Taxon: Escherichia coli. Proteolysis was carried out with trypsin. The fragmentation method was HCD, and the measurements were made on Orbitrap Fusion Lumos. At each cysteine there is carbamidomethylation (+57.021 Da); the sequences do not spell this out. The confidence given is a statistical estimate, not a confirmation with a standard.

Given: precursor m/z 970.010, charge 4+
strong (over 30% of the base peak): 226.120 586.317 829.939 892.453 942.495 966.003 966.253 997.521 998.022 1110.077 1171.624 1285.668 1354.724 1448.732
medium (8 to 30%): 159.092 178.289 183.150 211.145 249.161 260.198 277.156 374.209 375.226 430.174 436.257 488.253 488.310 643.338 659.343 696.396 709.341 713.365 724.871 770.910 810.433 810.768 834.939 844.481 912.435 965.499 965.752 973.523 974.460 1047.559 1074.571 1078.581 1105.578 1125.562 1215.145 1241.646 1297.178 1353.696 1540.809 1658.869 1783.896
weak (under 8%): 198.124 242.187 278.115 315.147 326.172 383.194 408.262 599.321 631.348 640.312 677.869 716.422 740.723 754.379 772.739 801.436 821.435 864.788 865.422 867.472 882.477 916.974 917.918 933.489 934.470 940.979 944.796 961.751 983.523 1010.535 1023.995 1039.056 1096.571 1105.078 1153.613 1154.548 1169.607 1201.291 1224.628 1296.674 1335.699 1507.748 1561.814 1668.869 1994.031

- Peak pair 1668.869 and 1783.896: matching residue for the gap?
  The distance between the peaks is 115.027, which fits the residue mass of aspartate (D), 115.027.

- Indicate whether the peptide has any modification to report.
  No.

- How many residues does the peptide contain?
  33 amino acid residues.

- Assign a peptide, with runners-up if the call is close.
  {"YIGPEVPKEDLIWQDPLPQPIYNPTEQDIIDLK": "confident, 99%"}

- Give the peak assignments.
  1171.624 is y10, 998.022 is b17²⁺ M+1, 1110.077 is b19²⁺, 586.317 is y10²⁺, 829.939 is y14²⁺, 1448.732 is y12, 966.253 is p-NH3⁴⁺ M+2, 226.120 is int(PQ), 997.521 is b17²⁺, 1285.668 is y11, 966.003 is p-NH3⁴⁺ M+1, 1354.724 is b12, 892.453 is b15²⁺, 942.495 is y16²⁺, 1047.559 is y18²⁺, 183.150 is int(PL-CO), 249.161 is a2, 659.343 is b6, 965.752 is p-NH3⁴⁺, 436.257 is int(PLPQ), 696.396 is int(PKEDLI), 1658.869 is y14, 1215.145 is b21²⁺, 488.253 is int(PIYN), 643.338 is y11²⁺, 375.226 is y3, 834.939 is b14²⁺, 260.198 is y2, 159.092 is imm W, 211.145 is int(PL), 1074.571 is y9, 1783.896 is b15, 1297.178 is b22²⁺ M+1, 973.523 is y8, 1105.578 is y19²⁺ M+1, 277.156 is b2, 430.174 is int(WQD), 1353.696 is b23²⁺, 1241.646 is b11, 724.871 is y12²⁺, 844.481 is y7, 374.209 is int(PIY), 965.499 is p-H2O⁴⁺, 488.310 is y4, 713.365 is int(PQPIYN), 1540.809 is b13, 770.910 is b13²⁺, 677.869 is b12²⁺, 1153.613 is y10-H2O, 1994.031 is b17, 278.115 is int(YN), 940.979 is b16²⁺, 1105.078 is y19²⁺, 1224.628 is b11-NH3, 1296.674 is b22²⁺, 1039.056 is y18-NH3²⁺, 1096.571 is y19-NH3²⁺, 1668.869 is b14, 242.187 is y2-H2O, 326.172 is int(PEV), 1561.814 is y13, 933.489 is y16-H2O²⁺, 599.321 is int(PQPIY), 383.194 is int(GPEV), 716.422 is y6, 315.147 is int(WQ), 198.124 is int(PQ-CO), 631.348 is a6, 867.472 is b8-NH3

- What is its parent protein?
  Catalase-peroxidase 1 (katG1, Q7A978), residues 422 to 454.

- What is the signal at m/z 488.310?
  The ion observed at m/z 488.310 is y4. It represents the last 4 residues (IDLK), charge 1+.

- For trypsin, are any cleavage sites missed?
  1, namely after K8.

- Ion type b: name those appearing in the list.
  b2, b6, b11, b12, b13, b14, b15, b16, b17, b19, b21, b22 and b23.